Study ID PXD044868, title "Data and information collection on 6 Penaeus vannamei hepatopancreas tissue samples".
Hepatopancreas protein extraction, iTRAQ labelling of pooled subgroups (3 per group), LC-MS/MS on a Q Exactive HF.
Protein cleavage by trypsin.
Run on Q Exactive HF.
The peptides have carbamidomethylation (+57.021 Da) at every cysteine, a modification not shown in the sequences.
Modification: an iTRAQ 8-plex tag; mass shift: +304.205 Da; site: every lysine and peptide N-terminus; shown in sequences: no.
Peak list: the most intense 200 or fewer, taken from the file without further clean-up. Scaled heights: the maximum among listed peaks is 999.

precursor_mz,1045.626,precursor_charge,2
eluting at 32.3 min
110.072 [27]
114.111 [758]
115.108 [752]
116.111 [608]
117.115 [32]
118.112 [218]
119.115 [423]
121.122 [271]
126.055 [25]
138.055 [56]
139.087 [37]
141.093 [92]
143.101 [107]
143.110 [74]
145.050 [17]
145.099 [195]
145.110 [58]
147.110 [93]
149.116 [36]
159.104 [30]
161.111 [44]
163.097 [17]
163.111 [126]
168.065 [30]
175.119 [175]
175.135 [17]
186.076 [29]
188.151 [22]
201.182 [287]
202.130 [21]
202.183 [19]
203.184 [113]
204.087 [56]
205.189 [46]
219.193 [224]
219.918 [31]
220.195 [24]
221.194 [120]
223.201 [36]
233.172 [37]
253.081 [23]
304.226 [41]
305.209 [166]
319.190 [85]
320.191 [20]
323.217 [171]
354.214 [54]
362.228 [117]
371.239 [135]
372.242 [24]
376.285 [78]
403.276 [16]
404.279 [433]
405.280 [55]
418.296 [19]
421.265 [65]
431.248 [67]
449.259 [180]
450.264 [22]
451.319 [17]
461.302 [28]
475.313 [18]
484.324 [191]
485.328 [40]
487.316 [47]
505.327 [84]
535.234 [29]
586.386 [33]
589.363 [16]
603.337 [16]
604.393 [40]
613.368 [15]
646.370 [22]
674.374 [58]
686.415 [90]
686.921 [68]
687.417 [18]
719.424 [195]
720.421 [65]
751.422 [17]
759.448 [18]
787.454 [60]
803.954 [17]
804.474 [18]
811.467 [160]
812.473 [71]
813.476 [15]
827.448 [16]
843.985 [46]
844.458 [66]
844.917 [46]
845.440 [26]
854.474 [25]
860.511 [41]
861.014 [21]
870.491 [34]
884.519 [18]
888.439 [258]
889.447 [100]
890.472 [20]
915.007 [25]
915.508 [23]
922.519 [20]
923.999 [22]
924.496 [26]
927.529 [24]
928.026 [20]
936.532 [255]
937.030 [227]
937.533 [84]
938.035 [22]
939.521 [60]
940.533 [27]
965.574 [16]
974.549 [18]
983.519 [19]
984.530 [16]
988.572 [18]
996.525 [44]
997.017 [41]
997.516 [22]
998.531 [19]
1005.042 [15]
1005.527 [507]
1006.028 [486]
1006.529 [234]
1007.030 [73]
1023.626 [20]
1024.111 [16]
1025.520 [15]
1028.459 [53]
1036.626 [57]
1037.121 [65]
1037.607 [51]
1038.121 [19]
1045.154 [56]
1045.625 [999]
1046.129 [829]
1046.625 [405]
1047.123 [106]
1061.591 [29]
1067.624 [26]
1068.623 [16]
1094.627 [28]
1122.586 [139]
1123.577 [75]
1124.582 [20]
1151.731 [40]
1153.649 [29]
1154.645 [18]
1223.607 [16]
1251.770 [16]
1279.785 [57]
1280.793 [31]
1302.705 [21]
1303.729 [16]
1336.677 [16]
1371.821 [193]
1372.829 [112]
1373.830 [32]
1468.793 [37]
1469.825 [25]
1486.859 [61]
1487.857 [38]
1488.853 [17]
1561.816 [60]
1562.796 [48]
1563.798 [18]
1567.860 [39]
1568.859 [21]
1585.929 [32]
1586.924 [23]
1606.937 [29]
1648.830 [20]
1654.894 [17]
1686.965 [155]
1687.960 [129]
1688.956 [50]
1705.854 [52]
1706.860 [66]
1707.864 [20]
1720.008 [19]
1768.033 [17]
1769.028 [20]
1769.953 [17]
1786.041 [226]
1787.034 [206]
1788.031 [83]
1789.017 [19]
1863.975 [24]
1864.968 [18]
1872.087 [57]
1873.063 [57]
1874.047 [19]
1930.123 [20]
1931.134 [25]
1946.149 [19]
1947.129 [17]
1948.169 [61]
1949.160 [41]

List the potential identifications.
VTVDKQPTELPVR 0.99

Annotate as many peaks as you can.
1045.625 (parent(2+)) | 1046.129 (parent(2+) 13C) | 114.111 (tag reporter) | 115.108 (tag reporter) | 116.111 (tag reporter) | 404.279 (b1) | 119.115 (tag reporter) | 1046.625 (parent(2+) 13C2) | 121.122 (tag reporter) | 118.112 (tag reporter) | 719.424 (b4) | 1371.821 (y9) | 484.324 (y4) | 175.119 (y1) | 811.467 (y7) | 1686.965 (y12) | 371.239 (y3) | 1687.960 (y12 13C) | 1372.829 (y9 13C) | 1047.123 (parent(2+) 13C3) | 686.415 (y9(2+)) | 505.327 (b2) | 376.285 (a1) | 812.473 (y7 13C) | 686.921 (y9(2+) 13C) | 720.421 (b4 13C) | 1037.121 (parent-H2O(2+) 13C) | 1486.859 (y10) | 939.521 (y8) | 1279.785 (b6) | 1036.626 (parent-H2O(2+)) | 405.280 (b1 13C) | 354.214 (y3-NH3) | 1688.956 (y12 13C2) | 487.316 (b2-H2O) | 843.985 (y12(2+)) | 860.511 (b10(2+)) | 604.393 (b3) | 485.328 (y4 13C) | 1151.731 (b5) | 1487.857 (y10 13C) | 586.386 (b3-H2O) | 1585.929 (y11) | 117.115 (tag reporter) | 1373.830 (y9 13C2) | 1280.793 (b6 13C) | 1606.937 (b9) | 1469.825 (y10-NH3) | 372.242 (y3 13C) | 1586.924 (y11 13C) | 861.014 (b10(2+) 13C) | 1720.008 (b10) | 687.417 (y9(2+) 13C2) | 803.954 (b9(2+)) | 1488.853 (y10 13C2) | 613.368 (y5) | 813.476 (y7 13C2)

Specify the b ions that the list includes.
b1, b2, b3, b4, b5, b6, b9 and b10.

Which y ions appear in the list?
y1, y3, y4, y5, y7, y8, y9, y10, y11 and y12.

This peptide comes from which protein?
VWFD domain-containing protein (C7M84_007464, A0A3R7PQM9), residues 437 to 449.